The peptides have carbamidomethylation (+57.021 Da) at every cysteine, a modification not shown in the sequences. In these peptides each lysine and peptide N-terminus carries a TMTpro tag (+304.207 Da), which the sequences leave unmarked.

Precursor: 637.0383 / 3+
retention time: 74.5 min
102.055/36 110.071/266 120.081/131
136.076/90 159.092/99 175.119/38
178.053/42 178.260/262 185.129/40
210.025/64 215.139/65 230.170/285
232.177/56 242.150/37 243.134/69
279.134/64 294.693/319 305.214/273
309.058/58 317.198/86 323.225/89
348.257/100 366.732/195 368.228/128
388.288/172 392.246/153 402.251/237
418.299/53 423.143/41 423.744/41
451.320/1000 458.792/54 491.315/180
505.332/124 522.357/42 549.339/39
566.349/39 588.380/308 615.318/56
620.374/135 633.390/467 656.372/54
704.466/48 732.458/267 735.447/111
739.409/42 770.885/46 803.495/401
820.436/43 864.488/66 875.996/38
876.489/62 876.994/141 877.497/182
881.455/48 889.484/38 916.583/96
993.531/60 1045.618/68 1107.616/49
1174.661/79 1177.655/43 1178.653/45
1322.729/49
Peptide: SLQVALEEFHK - 99%
PTMs: only the fixed ones
Precursor error: -1.8 ppm
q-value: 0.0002
Observed mass: 1908.093 Da
Residues whose order the peaks leave open: none
Matched peaks: y1 451.32, y2 588.38, y2++ 294.69, y3 735.45, y3++ 368.23, y4 864.49, y5 993.53, y7 1177.66, b1 392.25, b2 505.33, b3 633.39, b4 732.46, b5 803.50, b6 916.58, b7 1045.62, b8 1174.66, y4-H2O++ 423.74, a4 704.47, AL internal 185.13, LE-CO internal 215.14, LQ internal 242.15, LE internal 243.13, immonium E 102.06, immonium H 110.07, immonium F 120.08, whole tag 305.21, y7 isotope 1178.65

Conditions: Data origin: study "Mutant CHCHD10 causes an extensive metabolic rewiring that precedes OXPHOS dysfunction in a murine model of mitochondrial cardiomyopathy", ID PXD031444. The sample under study is from Mus musculus. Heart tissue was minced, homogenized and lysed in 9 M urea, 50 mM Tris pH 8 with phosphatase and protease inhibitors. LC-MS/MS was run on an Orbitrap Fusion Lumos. Experimental condition: material: heart. Proteolysis was carried out with trypsin. Spectra were recorded on Orbitrap Fusion Lumos using HCD fragmentation.